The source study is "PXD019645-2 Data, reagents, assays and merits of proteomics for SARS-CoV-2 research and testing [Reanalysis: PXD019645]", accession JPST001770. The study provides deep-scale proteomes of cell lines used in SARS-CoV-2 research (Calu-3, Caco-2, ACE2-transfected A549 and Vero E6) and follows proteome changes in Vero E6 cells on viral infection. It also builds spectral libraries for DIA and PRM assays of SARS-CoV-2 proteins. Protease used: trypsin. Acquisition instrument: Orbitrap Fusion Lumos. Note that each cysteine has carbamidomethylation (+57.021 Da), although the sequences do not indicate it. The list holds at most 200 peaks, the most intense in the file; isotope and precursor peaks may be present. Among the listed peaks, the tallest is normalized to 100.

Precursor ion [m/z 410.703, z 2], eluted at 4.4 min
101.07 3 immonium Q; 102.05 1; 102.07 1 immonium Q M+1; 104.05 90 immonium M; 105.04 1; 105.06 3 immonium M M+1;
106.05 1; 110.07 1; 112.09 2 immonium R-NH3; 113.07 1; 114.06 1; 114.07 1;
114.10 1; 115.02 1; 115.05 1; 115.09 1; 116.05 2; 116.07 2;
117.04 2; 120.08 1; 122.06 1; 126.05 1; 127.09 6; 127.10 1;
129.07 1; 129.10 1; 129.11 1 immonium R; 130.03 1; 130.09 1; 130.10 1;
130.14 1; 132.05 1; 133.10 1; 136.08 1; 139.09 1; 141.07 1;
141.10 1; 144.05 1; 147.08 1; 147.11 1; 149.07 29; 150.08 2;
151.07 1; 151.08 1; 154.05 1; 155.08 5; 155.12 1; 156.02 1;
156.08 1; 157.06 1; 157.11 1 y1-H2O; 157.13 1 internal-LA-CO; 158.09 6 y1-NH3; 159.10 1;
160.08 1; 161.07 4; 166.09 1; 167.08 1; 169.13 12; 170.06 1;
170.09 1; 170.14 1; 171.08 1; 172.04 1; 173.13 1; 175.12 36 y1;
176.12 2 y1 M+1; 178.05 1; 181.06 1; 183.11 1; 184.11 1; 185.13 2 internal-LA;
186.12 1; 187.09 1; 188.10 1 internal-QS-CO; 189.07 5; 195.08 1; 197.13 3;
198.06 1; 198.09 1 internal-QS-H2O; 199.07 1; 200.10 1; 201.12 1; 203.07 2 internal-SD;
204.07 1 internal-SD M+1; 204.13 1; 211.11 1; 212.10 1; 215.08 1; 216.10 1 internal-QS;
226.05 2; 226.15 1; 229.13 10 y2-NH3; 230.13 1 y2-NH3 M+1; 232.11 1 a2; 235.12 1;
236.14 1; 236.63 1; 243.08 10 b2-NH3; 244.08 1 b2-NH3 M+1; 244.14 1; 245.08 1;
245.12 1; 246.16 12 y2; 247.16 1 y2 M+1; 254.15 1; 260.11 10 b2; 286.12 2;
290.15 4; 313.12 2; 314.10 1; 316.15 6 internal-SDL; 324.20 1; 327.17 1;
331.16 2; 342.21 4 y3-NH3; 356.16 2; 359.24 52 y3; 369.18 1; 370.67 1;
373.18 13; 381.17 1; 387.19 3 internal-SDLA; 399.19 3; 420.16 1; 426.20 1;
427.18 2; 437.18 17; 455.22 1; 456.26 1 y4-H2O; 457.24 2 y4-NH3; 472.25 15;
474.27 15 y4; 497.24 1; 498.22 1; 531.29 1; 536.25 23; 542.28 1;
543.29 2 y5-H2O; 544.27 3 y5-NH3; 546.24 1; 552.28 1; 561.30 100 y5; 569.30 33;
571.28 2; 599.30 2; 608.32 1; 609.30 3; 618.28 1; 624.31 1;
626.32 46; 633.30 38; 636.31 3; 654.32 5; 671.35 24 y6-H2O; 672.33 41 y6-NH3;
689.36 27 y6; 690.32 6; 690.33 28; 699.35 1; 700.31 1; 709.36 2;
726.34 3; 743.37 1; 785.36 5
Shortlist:
1) MQSDLAR [99%]
Modified residues: none; Calculated mass: 819.3909 Da; Matched intensity: 55%; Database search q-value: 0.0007; Residues the ladder does not order: none